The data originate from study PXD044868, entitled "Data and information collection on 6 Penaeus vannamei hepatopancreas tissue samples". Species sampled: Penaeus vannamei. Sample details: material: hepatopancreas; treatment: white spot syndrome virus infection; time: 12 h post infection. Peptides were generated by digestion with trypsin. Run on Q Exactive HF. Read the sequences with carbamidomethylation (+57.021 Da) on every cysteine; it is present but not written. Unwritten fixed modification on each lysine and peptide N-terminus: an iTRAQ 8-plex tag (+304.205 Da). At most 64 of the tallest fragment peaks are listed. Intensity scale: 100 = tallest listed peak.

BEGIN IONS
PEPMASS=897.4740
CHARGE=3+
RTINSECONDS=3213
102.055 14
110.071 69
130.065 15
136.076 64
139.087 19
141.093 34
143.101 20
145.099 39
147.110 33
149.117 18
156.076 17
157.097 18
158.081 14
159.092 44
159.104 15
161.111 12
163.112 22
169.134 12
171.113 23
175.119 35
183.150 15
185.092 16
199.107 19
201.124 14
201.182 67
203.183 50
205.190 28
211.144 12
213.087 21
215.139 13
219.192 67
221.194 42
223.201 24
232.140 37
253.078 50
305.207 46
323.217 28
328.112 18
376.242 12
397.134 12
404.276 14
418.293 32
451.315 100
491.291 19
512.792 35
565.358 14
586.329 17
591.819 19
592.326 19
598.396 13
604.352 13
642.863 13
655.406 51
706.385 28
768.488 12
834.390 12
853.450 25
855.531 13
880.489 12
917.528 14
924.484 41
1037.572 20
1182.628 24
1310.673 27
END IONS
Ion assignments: 451.32 y1 | 655.41 y3 | 159.09 imm W | 924.48 b5 | 706.39 b3 | 1310.67 b9 | 853.45 b4 | 1182.63 y8 | 1037.57 b6 | 592.33 y8^2+i | 591.82 y8^2 | 491.29 b1 | 328.11 int. PDD | 855.53 y5 | 376.24 y4-NH3^2 | 768.49 y4
Assignment: WTNFALTGDPTPDDSLGFK, probability 0.99
Formula: C109[13C]14H184N28[15N]2O37; Precursor error: +5.7 ppm; Matched intensity: 28%; Bonds covered: 11 of 18; Organism: Penaeus vannamei; Measured neutral mass: 2689.400 Da; Cleavage: one end was not made by the enzyme; Order not fixed by the main ion series: T2-N3, T7-D9, P10-T11, P12-D14, G17-F18